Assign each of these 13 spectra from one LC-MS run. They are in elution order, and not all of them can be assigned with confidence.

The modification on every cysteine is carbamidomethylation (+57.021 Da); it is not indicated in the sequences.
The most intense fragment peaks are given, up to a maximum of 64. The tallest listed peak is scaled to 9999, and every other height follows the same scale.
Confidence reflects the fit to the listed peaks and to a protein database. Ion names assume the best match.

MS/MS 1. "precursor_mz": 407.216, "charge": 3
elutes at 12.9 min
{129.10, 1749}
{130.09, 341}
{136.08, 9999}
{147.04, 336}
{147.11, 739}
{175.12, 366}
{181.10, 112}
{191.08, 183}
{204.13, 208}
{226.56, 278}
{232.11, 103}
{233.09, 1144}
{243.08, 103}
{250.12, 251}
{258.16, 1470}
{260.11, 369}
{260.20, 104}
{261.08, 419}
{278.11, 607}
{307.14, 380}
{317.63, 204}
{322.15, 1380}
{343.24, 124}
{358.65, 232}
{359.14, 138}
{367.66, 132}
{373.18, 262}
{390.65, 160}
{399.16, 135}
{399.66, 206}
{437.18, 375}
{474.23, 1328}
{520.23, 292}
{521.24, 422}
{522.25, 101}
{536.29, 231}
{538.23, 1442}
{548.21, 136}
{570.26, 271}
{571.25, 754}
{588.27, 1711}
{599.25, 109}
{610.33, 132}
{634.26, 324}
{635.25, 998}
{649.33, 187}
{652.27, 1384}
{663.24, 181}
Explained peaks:
y1 147.11
y2 260.20
b2 260.11
y1-H2O 129.10
y1-NH3 130.09
y9-NH3 2+ 536.29
b2-NH3 243.08
a2 232.11
Peptide matches:
1) MQEGEKKELK, 40%
2) something unlisted, 60%

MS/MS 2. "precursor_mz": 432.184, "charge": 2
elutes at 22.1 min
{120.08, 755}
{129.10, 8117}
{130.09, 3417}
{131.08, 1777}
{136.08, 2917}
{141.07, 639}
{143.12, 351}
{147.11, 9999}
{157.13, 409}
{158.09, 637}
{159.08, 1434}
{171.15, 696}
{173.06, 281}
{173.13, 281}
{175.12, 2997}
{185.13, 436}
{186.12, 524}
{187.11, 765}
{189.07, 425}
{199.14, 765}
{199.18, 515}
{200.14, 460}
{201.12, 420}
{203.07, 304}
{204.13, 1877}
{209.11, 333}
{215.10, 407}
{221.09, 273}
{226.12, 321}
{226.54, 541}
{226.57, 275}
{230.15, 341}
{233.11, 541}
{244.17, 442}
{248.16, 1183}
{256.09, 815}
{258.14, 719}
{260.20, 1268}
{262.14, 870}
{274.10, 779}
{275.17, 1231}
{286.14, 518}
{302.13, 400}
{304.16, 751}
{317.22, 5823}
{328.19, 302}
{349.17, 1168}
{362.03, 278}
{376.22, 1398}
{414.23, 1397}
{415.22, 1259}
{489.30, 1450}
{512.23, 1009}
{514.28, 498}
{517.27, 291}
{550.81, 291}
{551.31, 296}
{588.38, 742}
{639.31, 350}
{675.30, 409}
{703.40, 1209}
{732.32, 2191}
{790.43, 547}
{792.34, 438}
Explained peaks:
y1 147.11
y2 262.14
y3 349.17
y4 512.23
y5 675.30
y6 732.32
b2 189.07
y1-H2O 129.10
y1-NH3 130.09
imm. Y 136.08
Peptide matches:
1) MGYYSDK, 95%

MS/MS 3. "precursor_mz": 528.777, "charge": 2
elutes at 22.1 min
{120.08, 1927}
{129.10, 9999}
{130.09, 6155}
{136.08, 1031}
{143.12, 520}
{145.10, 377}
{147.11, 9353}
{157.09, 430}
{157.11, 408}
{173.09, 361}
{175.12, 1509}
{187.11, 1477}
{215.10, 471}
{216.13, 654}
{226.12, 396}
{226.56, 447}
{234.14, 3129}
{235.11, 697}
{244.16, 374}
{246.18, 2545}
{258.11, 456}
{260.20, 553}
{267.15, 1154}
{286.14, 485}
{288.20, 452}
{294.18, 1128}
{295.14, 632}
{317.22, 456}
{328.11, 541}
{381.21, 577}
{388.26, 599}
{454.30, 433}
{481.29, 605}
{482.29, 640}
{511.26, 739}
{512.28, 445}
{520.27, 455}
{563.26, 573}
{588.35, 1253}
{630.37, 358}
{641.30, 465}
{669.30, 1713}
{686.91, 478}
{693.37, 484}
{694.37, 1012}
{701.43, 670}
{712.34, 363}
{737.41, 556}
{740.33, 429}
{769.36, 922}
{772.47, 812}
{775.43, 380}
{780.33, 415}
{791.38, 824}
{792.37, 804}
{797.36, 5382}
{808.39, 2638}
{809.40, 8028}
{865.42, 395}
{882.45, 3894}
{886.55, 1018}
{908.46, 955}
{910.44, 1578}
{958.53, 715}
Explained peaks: -
Peptide matches: unknown

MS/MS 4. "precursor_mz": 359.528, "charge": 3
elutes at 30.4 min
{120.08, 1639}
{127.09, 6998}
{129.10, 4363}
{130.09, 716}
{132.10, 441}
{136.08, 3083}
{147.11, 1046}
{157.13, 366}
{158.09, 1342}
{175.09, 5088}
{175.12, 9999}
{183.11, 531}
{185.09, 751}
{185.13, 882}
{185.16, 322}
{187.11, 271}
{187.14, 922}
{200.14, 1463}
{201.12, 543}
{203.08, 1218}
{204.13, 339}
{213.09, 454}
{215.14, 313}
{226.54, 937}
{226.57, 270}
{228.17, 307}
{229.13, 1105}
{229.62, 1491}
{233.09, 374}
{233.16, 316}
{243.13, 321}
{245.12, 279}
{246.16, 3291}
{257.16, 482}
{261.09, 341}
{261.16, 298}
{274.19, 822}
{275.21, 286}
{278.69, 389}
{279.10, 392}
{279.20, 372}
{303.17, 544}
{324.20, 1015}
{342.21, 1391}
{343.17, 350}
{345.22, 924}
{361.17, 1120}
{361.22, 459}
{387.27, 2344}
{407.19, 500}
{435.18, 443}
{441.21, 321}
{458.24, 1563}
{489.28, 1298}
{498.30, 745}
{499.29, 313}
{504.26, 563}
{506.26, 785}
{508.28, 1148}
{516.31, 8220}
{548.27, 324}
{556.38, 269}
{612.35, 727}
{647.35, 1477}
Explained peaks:
y1 175.12
y2 246.16
y4 458.24
y4 2+ 229.62
b2 228.17
b4 506.26
y1-NH3 158.09
y2-NH3 229.13
y4-NH3 441.21
b4-NH3 2+ 245.12
int KYD 407.19
imm. Y 136.08
Peptide matches:
1) VKYDLPDAR, 60%
2) something unlisted, 40%

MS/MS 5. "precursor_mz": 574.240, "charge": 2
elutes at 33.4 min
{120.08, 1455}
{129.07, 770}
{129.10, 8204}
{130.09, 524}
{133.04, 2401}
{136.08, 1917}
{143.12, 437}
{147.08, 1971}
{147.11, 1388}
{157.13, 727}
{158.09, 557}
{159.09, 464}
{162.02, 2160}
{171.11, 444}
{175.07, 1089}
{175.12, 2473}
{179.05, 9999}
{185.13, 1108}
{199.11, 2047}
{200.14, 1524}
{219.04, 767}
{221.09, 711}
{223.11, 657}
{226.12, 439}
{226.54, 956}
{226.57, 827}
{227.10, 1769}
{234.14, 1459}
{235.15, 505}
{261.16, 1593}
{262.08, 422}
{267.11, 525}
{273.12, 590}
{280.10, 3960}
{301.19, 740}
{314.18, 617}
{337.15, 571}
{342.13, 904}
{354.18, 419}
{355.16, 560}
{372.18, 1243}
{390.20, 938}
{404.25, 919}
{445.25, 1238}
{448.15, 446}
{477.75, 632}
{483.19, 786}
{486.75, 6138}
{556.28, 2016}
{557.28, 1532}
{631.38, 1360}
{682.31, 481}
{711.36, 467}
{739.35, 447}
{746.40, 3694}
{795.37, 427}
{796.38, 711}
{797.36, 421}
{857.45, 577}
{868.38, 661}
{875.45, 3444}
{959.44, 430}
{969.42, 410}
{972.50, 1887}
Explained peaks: -
Peptide matches: not identified
Some peaks fit a peptide that may have been co-isolated: SSPEDGGLGLSK [z=2] - y1 147.11, b2 175.07, y2 234.14, y4 404.25, y7 631.38, y8 746.40, y9 875.45, y10 972.50

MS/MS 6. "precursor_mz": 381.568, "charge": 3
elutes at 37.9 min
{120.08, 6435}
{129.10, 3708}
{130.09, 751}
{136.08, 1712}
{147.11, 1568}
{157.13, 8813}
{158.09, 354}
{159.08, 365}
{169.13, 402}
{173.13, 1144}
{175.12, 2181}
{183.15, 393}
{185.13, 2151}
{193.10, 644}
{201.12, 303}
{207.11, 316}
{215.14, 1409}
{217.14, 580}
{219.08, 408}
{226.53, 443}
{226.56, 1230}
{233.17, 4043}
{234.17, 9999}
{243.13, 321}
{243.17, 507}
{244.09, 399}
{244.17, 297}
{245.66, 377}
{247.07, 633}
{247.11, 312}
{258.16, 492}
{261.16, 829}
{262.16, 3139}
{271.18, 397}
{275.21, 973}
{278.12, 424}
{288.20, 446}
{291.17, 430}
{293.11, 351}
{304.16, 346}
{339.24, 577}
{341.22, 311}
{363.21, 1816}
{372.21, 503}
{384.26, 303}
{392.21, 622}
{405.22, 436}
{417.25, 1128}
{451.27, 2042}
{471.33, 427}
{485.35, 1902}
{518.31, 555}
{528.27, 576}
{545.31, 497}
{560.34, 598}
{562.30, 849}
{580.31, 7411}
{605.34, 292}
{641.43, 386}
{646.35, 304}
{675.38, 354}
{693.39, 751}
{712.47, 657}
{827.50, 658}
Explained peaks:
y1 175.12
y2 304.16
y3 417.25
y4 545.31
y5 646.35
b4 384.26
y1-NH3 158.09
y4-NH3 528.27
Peptide matches:
1) AKLAITQLER, 85%
2) something unlisted, 15%
Likely also present: TRFISFTGSK [z=3] - y1 147.11, b2 258.16, y3 291.17, y4 392.21, b3 405.22, b4 518.31, b5 605.34

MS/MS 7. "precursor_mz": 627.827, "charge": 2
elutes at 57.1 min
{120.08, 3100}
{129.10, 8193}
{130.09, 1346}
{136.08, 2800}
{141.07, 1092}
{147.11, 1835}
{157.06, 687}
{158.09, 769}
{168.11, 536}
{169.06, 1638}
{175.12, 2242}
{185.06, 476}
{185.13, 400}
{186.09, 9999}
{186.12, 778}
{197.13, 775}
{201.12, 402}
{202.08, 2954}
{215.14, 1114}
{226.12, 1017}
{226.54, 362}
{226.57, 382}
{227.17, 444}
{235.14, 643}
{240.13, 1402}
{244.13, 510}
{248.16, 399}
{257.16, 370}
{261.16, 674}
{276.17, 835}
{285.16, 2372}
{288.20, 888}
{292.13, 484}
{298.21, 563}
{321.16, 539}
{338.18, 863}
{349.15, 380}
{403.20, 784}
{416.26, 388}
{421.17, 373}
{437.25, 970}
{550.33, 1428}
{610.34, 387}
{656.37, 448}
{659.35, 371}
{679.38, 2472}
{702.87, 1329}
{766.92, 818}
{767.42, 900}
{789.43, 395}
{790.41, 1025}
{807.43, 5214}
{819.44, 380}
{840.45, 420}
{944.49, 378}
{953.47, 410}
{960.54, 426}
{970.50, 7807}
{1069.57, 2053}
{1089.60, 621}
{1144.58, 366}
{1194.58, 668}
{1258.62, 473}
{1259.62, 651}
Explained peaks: -
Peptide matches: no peptide assigned

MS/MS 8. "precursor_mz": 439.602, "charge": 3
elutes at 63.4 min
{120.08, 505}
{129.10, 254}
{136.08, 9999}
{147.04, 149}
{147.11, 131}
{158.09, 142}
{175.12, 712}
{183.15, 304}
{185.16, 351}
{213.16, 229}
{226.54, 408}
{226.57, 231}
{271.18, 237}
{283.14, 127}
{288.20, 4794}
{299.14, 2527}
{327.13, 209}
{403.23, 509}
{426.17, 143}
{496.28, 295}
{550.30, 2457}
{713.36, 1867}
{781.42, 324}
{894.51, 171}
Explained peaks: -
Peptide matches: unknown

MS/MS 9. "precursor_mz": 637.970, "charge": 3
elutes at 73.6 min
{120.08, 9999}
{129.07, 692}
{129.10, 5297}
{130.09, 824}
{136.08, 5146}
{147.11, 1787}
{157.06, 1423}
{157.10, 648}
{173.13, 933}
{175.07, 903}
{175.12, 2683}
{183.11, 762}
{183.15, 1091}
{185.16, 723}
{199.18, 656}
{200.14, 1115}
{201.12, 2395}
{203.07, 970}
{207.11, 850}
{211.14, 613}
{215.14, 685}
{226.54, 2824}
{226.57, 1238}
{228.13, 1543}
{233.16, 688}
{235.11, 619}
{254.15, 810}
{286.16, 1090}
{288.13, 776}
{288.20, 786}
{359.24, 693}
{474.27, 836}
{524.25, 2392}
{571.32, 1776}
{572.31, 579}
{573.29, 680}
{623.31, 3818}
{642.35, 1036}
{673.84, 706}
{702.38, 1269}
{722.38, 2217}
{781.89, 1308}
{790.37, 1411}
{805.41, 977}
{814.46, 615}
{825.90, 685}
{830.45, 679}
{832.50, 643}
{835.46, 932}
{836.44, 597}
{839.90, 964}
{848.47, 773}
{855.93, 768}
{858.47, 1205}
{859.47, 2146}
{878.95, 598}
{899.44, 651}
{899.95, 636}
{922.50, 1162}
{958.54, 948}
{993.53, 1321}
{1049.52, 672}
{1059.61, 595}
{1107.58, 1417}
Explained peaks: -
Peptide matches: unknown

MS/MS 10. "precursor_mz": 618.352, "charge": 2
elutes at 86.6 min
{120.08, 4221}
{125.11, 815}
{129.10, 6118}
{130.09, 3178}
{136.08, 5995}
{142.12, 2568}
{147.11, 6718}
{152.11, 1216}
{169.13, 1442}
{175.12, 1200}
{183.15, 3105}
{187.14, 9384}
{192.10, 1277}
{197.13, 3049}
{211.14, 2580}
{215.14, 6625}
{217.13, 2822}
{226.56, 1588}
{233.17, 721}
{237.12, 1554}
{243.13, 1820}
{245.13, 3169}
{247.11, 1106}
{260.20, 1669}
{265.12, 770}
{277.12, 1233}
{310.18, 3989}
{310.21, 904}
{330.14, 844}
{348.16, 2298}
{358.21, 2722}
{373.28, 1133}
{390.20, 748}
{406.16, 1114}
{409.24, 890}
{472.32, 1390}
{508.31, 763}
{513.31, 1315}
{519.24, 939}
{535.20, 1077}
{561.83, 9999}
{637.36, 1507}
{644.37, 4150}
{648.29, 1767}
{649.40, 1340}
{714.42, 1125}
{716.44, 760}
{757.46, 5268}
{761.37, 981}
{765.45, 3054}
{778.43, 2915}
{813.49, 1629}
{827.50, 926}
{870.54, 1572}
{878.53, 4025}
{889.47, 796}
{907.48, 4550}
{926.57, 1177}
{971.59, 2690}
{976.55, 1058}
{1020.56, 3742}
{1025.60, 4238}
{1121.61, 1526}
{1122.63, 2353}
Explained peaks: -
Peptide matches: none found

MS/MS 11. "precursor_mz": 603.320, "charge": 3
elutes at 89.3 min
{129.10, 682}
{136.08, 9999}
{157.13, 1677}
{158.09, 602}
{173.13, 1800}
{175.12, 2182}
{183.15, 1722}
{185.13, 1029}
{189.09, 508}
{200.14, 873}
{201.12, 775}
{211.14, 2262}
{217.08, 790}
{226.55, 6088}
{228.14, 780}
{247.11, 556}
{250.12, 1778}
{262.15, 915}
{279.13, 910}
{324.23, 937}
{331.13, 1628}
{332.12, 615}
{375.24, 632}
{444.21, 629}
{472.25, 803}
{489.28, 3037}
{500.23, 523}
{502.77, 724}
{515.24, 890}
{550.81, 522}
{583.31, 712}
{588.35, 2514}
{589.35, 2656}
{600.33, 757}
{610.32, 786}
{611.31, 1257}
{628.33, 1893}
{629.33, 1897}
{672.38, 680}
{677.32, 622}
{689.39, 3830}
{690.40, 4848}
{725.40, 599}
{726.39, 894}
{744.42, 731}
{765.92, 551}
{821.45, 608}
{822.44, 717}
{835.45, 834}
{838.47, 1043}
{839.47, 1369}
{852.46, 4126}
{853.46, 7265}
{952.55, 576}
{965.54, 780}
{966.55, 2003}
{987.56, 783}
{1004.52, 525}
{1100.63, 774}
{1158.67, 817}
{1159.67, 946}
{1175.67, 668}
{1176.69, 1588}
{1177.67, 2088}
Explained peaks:
y1 175.12
y6 744.42
y8 987.56
y9 1100.63
y9 2+ 550.81
y13 2+ 765.92
y1-NH3 158.09
y4-NH3 515.24
a2 250.12
imm. Y 136.08
Peptide matches:
1) NYSTEILDKIVELDR, 50%
2) something unlisted, 50%

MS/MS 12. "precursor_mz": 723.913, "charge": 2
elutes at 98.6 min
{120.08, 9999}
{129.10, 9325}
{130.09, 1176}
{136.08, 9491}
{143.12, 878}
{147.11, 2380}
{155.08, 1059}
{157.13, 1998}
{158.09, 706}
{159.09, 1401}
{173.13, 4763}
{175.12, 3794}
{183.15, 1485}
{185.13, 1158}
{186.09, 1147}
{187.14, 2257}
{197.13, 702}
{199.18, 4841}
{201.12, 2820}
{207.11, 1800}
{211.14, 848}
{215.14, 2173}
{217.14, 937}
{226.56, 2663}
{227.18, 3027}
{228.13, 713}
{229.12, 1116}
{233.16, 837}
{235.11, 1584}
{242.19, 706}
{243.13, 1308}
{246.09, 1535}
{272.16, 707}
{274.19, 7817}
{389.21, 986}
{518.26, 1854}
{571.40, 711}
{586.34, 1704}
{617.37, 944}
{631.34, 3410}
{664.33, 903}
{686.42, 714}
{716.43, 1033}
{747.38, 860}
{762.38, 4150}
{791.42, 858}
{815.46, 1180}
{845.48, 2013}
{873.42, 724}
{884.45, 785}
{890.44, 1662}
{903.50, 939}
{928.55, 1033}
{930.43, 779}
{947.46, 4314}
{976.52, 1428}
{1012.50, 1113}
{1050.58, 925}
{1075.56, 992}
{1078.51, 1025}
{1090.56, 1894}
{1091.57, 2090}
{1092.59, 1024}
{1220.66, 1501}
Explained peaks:
y1 175.12
y5 571.40
y6 686.42
y7 815.46
y8 928.55
y10 1220.66
b2 227.18
y1-NH3 158.09
a2 199.18
imm. Y 136.08
Peptide matches:
1) LLEYLEDGLLLR, 85%
2) something unlisted, 15%
Likely also present: KLIFDVEMNMGQMLEDVR [z=3] - b2 242.19, y2 274.19, y3 389.21, y4 518.26, b5 617.37, y5 631.34, b6 716.43, y6 762.38, b7 845.48, y7 890.44, y8 947.46, b8 976.52, y9 1078.51, b9 1090.56

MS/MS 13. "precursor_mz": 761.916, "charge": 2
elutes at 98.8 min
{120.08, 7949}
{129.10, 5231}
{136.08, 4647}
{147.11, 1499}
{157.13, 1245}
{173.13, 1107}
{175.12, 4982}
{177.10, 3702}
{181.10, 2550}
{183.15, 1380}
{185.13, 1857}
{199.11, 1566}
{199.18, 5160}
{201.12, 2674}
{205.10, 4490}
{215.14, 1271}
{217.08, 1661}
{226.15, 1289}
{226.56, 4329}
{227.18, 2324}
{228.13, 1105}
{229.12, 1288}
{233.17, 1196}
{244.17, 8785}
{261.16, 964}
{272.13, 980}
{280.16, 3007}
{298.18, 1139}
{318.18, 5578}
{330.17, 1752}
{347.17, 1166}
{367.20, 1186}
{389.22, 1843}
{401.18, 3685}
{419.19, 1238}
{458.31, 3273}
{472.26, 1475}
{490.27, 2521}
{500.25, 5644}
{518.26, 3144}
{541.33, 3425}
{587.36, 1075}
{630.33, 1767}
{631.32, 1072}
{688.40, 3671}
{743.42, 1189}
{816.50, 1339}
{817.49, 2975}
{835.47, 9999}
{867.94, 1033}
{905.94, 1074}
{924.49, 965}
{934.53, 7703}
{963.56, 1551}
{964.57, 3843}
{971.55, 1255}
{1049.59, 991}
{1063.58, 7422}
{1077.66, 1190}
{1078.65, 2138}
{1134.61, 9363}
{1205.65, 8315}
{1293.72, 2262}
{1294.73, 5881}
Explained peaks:
y1 147.11
y2 261.16
y3 318.18
y7 743.42
b2 227.18
b10 1205.65
y1-H2O 129.10
y9-H2O 2+ 518.26
a2 199.18
imm. F 120.08
imm. Y 136.08
Peptide matches:
1) LIKDFYSPQLGNK, 30%
2) something unlisted, 70%

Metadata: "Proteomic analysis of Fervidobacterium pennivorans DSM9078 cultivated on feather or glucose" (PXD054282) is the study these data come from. Sampled organism(s): Fervidobacterium pennivorans DSM 9078. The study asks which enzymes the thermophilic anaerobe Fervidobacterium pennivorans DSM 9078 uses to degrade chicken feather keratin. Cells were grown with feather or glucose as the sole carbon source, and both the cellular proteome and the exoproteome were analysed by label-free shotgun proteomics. The sample: strain: DSM 9078; genome: CP003260. Digestion of the proteins employed trypsin. Spectra were acquired on Orbitrap Exploris 480.